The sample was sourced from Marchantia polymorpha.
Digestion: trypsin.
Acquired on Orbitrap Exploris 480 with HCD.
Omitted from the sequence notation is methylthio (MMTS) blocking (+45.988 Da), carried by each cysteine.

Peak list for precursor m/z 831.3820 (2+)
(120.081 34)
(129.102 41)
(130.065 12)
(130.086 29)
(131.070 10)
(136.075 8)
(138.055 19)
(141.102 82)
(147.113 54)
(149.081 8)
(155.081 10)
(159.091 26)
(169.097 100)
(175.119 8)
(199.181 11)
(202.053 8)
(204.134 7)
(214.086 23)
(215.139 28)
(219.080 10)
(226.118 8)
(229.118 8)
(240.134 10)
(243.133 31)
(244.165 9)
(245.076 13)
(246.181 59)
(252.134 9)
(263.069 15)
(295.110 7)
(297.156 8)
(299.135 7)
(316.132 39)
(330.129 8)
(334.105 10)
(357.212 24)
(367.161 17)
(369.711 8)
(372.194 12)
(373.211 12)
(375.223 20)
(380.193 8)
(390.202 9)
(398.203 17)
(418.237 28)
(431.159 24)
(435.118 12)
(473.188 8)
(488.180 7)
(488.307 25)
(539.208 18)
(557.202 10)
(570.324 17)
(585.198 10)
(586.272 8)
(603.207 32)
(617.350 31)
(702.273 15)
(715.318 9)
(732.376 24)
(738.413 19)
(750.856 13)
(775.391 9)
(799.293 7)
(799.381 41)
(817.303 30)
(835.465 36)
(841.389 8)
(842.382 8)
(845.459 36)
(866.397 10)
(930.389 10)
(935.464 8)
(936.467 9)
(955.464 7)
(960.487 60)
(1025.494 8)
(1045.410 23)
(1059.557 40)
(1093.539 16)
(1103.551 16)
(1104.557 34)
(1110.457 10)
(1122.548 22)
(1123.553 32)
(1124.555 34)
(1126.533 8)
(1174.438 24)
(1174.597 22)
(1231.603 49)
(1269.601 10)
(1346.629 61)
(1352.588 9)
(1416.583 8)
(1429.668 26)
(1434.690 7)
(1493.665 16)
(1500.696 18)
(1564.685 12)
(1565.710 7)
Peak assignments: 129.102 -> y1-H2O, 130.086 -> y1-NH3, 141.102 -> a2, 147.113 -> y1, 169.097 -> b2, 215.139 -> internal EL-CO, 219.080 -> internal AM[Oxidation], 229.118 -> internal DL, 243.133 -> internal EL, 245.076 -> internal DE, 246.181 -> y2, 252.134 -> b3-CH4SO, 263.069 -> internal M[Oxidation]D, 316.132 -> b3, 330.129 -> internal DVD, 334.105 -> internal AM[Oxidation]D, 357.212 -> y3-H2O, 367.161 -> b4-CH4SO, 375.223 -> y3, 431.159 -> b4, 435.118 -> internal M[Oxidation]DGD, 473.188 -> internal DLDE, 488.180 -> b5, 488.307 -> y4, 539.208 -> b6-CH4SO, 585.198 -> b6-H2O, 603.207 -> b6, 617.350 -> y5, 702.273 -> b7, 732.376 -> y6, 799.293 -> b8-H2O, 799.381 -> prec-CH4SO^2+, 817.303 -> b8, 845.459 -> y7, 930.389 -> b9, 960.487 -> y8, 1045.410 -> b10, 1059.557 -> y9, 1110.457 -> b11-CH4SO, 1231.603 -> y11, 1346.629 -> y12, 1352.588 -> b13-CH4SO, 1416.583 -> b13, 1429.668 -> y13-CH4SO, 1493.665 -> y13, 1500.696 -> y14-CH4SO
Call: PAM[Oxidation]DGDVDLDELEVK, probability 99%
Modified residues: oxidation on M3; Chemical formula: C69H112N16O29S; Error: -0.4 ppm; Backbone bonds with an ion: 13 of 14; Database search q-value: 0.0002; Measured neutral mass: 1660.749 Da; Order taken from the database: P1-A2